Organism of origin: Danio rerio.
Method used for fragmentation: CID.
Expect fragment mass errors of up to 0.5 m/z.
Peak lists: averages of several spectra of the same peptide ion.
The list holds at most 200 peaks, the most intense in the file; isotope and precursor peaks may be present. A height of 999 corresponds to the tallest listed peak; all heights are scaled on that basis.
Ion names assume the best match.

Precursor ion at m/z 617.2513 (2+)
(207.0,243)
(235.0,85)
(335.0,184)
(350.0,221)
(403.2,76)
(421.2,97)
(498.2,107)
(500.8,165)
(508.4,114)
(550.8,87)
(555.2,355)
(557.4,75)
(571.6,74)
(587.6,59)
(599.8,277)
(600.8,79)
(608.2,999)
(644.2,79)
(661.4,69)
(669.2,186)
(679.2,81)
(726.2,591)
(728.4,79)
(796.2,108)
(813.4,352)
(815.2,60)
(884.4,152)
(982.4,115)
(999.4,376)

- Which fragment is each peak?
  y(2) +C[Carbamidomethyl]R at 335.0, y(3) +Y at 498.2, y(4) +G at 555.2, y(5) +N at 669.2, y(6) +G at 726.2, y(7) +S at 813.4, y(8) +A at 884.4, y(9) +D at 999.4, b(2) +SF at 235.0, b(3) +D at 350.0, b(4) +A at 421.2, b(5) +S at 508.4, b(7) +GN at 679.2, y(7)-NH3 at 796.2, y(9)-NH3 at 982.4, b(4)-H2O at 403.2, b(7)-H2O at 661.4, a(2) at 207.0, precursor-H2O^2 at 608.2

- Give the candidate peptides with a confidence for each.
  SFDASGNGYC[Carbamidomethyl]R
How sure: high

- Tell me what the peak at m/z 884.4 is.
  The ion at m/z 884.4 is y(8), corresponding to the last 8 residues (ASGNGYCR), charge 1+.

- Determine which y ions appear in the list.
  y2, y3, y4, y5, y6, y7, y8 and y9.